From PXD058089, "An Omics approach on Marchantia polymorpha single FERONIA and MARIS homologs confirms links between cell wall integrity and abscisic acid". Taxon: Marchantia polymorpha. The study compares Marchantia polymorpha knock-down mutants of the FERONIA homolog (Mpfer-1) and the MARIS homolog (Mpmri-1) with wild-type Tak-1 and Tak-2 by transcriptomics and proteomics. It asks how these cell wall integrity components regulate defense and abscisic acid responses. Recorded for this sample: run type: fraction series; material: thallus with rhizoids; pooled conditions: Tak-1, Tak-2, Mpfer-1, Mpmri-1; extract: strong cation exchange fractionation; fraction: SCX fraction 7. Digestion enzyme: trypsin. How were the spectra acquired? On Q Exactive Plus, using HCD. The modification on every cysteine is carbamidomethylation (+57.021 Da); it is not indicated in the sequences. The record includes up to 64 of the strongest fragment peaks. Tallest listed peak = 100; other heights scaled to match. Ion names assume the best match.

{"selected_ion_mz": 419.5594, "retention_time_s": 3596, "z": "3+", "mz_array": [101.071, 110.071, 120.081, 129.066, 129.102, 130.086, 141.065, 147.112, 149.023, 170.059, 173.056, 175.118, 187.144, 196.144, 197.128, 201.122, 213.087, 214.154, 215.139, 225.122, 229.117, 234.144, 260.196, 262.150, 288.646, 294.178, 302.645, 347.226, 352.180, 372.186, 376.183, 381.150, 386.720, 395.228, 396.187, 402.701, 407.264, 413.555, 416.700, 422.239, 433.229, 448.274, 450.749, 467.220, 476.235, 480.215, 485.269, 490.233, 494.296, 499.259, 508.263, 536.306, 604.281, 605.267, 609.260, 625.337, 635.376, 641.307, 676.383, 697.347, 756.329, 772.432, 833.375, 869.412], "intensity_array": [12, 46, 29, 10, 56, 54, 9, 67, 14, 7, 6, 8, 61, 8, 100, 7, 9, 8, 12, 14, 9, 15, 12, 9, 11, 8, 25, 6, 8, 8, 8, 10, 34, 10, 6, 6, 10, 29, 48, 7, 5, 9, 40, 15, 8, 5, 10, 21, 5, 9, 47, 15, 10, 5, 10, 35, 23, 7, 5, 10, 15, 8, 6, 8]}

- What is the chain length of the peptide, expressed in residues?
  Length: 11 residues.

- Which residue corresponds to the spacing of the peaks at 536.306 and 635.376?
  The observed gap, 99.070, agrees with the residue mass of valine (V), 99.068.

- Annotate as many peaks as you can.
  101.07 -> a1, 110.07 -> Imm-H, 120.08 -> Imm-F, 129.07 -> int(GA), 129.10 -> y1-H2O, 130.09 -> y1-NH3, 147.11 -> y1, 173.06 -> int(DG), 201.12 -> int(LD-CO), 214.15 -> a2, 225.12 -> b2-NH3, 229.12 -> int(LD), 260.20 -> y2, 302.65 -> b6-H2O^2, 352.18 -> b7-H2O^2, 376.18 -> int(VEF), 381.15 -> int(DGAH), 386.72 -> y6^2, 396.19 -> b4-H2O, 407.26 -> y3, 413.56 -> p-H2O^3, 416.70 -> b8-H2O^2, 422.24 -> y7^2, 450.75 -> y8^2, 467.22 -> b5-H2O, 490.23 -> b9-H2O^2, 499.26 -> y9-H2O^2, 508.26 -> y9^2, 536.31 -> y4, 604.28 -> b6-H2O, 605.27 -> b6-NH3, 635.38 -> y5, 772.43 -> y6, 833.38 -> b8-NH3

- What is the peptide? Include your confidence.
  QLDGAHVEFLK - firm